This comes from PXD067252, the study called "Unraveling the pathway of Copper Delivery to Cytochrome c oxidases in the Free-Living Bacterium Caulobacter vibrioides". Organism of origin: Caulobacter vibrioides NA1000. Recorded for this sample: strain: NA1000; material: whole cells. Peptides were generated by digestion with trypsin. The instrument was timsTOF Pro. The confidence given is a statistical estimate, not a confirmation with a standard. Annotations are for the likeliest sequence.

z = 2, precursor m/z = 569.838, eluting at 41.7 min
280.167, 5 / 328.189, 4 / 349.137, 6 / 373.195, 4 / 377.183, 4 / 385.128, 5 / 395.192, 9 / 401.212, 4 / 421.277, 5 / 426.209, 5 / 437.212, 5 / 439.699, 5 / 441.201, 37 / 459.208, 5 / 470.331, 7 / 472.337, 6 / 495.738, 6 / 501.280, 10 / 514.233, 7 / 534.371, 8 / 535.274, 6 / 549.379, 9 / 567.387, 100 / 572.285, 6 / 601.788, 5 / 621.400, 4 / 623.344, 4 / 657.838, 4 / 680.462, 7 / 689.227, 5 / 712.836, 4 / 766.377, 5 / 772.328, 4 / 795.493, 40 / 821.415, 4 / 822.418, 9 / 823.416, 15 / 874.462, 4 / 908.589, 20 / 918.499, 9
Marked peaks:
421.277	int. IPPL
441.201	b(4)-H2O
459.208	b(4)
470.331	y(4)
567.387	y(5)
572.285	b(5)
680.462	y(6)
795.493	y(7)
908.589	y(8)
First choice: ETLDIPPLLK, high, 99%
Elemental formula: C53H91N11O16 | Calculated monoisotopic mass: 1137.6645 Da | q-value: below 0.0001 | From protein: Error-prone DNA polymerase (dnaE2, B8H427) | Residues: 841-850 | Taxon: Caulobacter vibrioides | Residues the ladder does not order: E1-T2, P7-K10